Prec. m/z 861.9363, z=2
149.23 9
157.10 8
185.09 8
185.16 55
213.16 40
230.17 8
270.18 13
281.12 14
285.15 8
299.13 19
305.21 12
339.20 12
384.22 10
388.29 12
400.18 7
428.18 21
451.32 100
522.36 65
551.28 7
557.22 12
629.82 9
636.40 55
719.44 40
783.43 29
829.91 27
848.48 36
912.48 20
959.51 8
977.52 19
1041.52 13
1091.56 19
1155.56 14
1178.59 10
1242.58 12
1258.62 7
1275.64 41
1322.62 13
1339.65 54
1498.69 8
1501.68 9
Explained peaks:
* 451.32 = y_1
* 522.36 = y_2
* 636.40 = y_3
* 783.43 = y_4
* 912.48 = y_5
* 1041.52 = y_6
* 1155.56 = y_7
* 1242.58 = y_8
* 1339.65 = y_9
* 213.16 = b_2
* 270.18 = b_3
* 384.22 = b_4
* 719.44 = y_4-CH4SO
* 848.48 = y_5-CH4SO
* 977.52 = y_6-CH4SO
* 1091.56 = y_7-CH4SO
* 1178.59 = y_8-CH4SO
* 1275.64 = y_9-CH4SO
* 1322.62 = y_9-NH3
* 551.28 = b_6-NH3
* 185.16 = a_2
* 157.10 = internal-PS-CO
* 185.09 = internal-PS
* 281.12 = internal-NPS-H2O
* 285.15 = internal-LGN
* 299.13 = internal-NPS
* 428.18 = internal-PSNE
* 557.22 = internal-PSNEE
* 305.21 = tag ion
Candidate: VLGNPSNEEM(+15.99)NAK(+304.21)
Confidence in the match: firm, 99%
Modified residues: oxidation on M10 and a TMTpro tag on K13; Calculated mass: 1721.8579 Da; Intensity explained: 87%; Bonds covered: 11 of 12; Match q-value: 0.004

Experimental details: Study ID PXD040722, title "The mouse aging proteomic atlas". This one is from Mus musculus. The sample: strain: C57BL/6J; genotype: wild type; mixed in run: ages 6, 15, 24 and 30 months. Protein cleavage by trypsin. Mass spectrometer: Orbitrap Fusion Lumos.